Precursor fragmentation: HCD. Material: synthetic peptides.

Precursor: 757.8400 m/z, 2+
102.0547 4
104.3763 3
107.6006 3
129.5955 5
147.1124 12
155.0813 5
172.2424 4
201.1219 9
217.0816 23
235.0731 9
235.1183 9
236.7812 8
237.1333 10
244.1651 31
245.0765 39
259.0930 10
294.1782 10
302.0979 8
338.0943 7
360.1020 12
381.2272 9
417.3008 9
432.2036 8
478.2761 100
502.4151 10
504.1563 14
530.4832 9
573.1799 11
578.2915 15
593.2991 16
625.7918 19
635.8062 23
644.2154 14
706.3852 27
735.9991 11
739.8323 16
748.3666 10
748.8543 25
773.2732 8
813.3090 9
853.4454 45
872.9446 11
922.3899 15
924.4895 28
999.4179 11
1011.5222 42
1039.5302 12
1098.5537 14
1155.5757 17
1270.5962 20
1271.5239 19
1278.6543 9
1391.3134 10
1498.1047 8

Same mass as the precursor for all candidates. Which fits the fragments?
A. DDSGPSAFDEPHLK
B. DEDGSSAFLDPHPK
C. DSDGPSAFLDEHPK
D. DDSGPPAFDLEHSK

Candidate B: DEDGSSAFLDPHPK. Count of matched b and y ions: 1 for A, 18 for B, 4 for C and 1 for D.

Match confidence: 99%
Explained peaks:
y4: 478.28
y7: 853.45
y9: 1011.52
b2: 245.08
y2: 244.17
y8: 924.49
y6: 706.39
a2: 217.08
y12++: 635.81
y12: 1270.60
b12: 1271.52
y11: 1155.58
y5: 593.30
y11++: 578.29
b7-H2O: 644.22
y10: 1098.55
b5: 504.16
b3: 360.10
y1: 147.11
b6-H2O: 573.18
y3: 381.23
int. PH: 235.12
int. EDG: 302.10
immonium E: 102.05